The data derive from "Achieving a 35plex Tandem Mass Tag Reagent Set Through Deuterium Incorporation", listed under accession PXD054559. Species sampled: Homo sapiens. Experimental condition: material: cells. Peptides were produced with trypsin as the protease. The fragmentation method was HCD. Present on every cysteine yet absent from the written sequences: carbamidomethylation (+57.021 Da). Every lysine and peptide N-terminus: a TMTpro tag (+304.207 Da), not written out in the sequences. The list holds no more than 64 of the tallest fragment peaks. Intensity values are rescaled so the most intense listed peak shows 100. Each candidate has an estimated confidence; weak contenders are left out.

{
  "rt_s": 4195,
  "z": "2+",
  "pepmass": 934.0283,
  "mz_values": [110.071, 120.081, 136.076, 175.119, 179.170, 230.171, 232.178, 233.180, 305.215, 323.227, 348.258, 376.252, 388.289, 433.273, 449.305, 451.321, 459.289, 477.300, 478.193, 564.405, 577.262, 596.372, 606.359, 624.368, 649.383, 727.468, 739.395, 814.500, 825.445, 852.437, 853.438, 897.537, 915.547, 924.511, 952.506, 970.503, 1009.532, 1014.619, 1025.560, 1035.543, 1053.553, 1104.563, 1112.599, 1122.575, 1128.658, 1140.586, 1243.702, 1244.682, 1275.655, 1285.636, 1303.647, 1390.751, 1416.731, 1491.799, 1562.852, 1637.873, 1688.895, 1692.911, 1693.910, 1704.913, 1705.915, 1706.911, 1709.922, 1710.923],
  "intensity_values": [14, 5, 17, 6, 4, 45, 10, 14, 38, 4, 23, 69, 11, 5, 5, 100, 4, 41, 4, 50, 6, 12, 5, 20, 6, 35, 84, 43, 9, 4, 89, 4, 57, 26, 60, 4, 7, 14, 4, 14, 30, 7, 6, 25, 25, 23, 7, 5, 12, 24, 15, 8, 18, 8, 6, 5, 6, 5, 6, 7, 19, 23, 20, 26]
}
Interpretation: ATFDNVTSYLK
Reliability: 99%
Chemical formula: C73[13C]14H137N15[15N]4O25 | Matched intensity: 78% | Organism: Homo sapiens | Measured neutral mass: 1866.042 Da
Peak labels: 451.321 = y1 | 564.405 = y2 | 727.468 = y3 | 814.500 = y4 | 915.547 = y5 | 1014.619 = y6 | 1128.658 = y7 | 1390.751 = y9 | 1491.799 = y10 | 376.252 = b1 | 477.300 = b2 | 624.368 = b3 | 739.395 = b4 | 853.438 = b5 | 952.506 = b6 | 1053.553 = b7 | 1140.586 = b8 | 1303.647 = b9 | 1416.731 = b10 | 897.537 = y5-H2O | 459.289 = b2-H2O | 606.359 = b3-H2O | 1035.543 = b7-H2O | 1122.575 = b8-H2O | 1285.636 = b9-H2O | 348.258 = a1 | 449.305 = a2 | 596.372 = a3 | 825.445 = a5 | 924.511 = a6 | 1025.560 = a7 | 1275.655 = a9 | 478.193 = internal TFDN | 120.081 = imm. F | 136.076 = imm. Y | 305.215 = cleaved tag